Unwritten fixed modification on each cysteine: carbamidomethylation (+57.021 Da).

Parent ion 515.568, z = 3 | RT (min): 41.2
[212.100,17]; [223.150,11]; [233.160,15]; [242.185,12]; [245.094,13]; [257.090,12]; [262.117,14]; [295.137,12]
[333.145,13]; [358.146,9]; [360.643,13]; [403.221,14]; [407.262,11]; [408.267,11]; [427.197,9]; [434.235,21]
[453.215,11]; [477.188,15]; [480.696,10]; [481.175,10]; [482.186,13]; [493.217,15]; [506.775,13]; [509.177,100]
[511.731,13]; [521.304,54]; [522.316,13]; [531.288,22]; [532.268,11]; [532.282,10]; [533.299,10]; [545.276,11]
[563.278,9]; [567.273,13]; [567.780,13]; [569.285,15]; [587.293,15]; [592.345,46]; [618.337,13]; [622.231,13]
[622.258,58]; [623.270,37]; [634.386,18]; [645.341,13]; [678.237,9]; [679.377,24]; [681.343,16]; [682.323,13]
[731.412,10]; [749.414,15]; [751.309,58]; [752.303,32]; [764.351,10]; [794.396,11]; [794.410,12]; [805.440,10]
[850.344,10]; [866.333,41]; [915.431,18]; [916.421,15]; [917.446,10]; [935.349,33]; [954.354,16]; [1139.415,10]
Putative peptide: (pyro)-EEMHLEDSANFIK (70%)
Precursor neutral mass: 1543.682 Da
Fragment assignments: 242.19 (y2-H2O) | 262.12 (NF internal) | 407.26 (y3) | 453.22 (y8-H2O++) | 477.19 (b8++) | 509.18 (b4) | 521.30 (y4) | 587.29 (y10++) | 592.35 (y5) | 622.26 (b5) | 679.38 (y6) | 751.31 (b6) | 794.41 (y7) | 866.33 (b7) | 935.35 (b8-H2O)

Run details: The sample under study is from Homo sapiens. Digestion: trypsin. What were the spectra measured on? autoflex.